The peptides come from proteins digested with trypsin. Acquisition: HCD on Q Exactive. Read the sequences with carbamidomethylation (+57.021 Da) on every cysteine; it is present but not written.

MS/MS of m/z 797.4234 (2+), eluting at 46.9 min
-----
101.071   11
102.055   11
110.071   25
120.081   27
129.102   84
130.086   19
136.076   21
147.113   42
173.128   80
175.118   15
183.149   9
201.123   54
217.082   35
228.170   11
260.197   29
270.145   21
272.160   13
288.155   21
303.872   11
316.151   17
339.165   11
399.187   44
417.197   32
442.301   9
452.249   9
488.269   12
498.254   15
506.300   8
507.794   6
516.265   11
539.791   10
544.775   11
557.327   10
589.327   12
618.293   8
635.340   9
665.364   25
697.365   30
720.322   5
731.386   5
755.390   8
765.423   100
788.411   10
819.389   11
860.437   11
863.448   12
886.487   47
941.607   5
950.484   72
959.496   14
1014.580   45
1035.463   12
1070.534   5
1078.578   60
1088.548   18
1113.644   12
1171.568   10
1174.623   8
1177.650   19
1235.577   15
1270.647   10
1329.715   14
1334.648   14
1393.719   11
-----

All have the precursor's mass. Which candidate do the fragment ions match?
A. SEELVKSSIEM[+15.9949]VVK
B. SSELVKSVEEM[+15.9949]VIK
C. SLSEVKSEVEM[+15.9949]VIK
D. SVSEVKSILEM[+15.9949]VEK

C fits best.

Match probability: 99%
Fragment annotation: 102.055 [imm(E)]; 129.102 [y1-H2O]; 130.086 [y1-NH3]; 147.113 [y1]; 173.128 [a2]; 201.123 [b2]; 217.082 [internal-SE]; 228.170 [internal-VK]; 260.197 [y2]; 270.145 [b3-H2O]; 288.155 [b3]; 316.151 [internal-SEV]; 399.187 [b4-H2O]; 417.197 [b4]; 442.301 [y4-CH4SO]; 488.269 [a5]; 498.254 [b5-H2O]; 506.300 [y4]; 507.794 [y9-CH4SO++]; 516.265 [b5]; 539.791 [y9++]; 544.775 [b10++]; 557.327 [y10-CH4SO++]; 589.327 [y10++]; 618.293 [b11++]; 635.340 [y5]; 665.364 [y12-CH4SO++]; 697.365 [y12++]; 731.386 [b7]; 765.423 [precursor-CH4SO++]; 788.411 [precursor-H2O++]; 860.437 [b8]; 863.448 [y7]; 886.487 [y8-CH4SO]; 950.484 [y8]; 959.496 [b9]; 1014.580 [y9-CH4SO]; 1070.534 [b10-H2O]; 1078.578 [y9]; 1088.548 [b10]; 1113.644 [y10-CH4SO]; 1177.650 [y10]; 1235.577 [b11]; 1270.647 [b12-CH4SO]; 1329.715 [y12-CH4SO]; 1334.648 [b12]; 1393.719 [y12]